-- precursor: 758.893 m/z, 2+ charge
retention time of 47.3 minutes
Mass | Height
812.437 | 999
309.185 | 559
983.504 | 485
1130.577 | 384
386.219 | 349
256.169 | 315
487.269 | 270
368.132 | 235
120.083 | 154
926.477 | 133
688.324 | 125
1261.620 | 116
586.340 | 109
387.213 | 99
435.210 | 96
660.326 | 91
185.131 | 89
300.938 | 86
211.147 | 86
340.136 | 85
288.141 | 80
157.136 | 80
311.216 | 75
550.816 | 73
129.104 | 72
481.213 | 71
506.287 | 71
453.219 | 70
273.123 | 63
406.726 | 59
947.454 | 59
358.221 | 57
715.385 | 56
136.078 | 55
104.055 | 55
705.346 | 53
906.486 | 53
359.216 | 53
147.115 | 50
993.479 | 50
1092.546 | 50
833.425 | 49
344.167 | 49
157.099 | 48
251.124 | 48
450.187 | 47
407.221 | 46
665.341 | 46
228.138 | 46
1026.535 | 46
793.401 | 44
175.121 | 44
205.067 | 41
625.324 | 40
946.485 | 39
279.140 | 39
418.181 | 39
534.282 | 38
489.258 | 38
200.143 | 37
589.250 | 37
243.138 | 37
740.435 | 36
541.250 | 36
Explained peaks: y1+ 175.12 | y4+ 386.22 | y5+ 487.27 | y6+ 586.34 | y7+ 715.39 | y8+ 812.44 | y8++ 406.73 | y9+ 926.48 | y10+ 983.50 | y11+ 1130.58 | y12+ 1261.62 | b2+ 157.10 | b3+ 256.17 | b4+ 387.21 | b5+ 534.28 | b7+ 705.35 | b7-NH3+ 688.32 | a2+ 129.10 | a4+ 359.22 | a5+ 506.29 | int GVM 288.14 | int GVMF 435.21 | int MFGN 450.19 | imm M 104.06 | imm F 120.08
Best candidate: VGVMFGNPEVTPGGR
Certainty: high, 99%
Modified residues: none; Calculated mass: 1515.7504 Da; Explained intensity: 60%; Bond coverage: 11 of 14; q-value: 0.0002; From protein: Protein RecA (recA, A0AAW9K4X1); Protein's organism: Carnobacterium maltaromaticum; Order taken from the database: V1-G2, P12-G14
Probably mixed in: AILEGAQASNAPVM[Oxidation]IQTSMGAAK (3+), giving y1+ 147.12 | b2+ 185.13 | y7+ 665.34 | y8+ 793.40 | y9+ 906.49 | b11+ 1026.54

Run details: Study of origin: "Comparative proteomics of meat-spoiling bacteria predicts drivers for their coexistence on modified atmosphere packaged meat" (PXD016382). Sample conditions: material: bacterial cells; medium: meat simulation medium; time: exponential growth phase. Proteins were subjected to digestion with trypsin. Spectra from Q Exactive HF-X, fragmentation method HCD.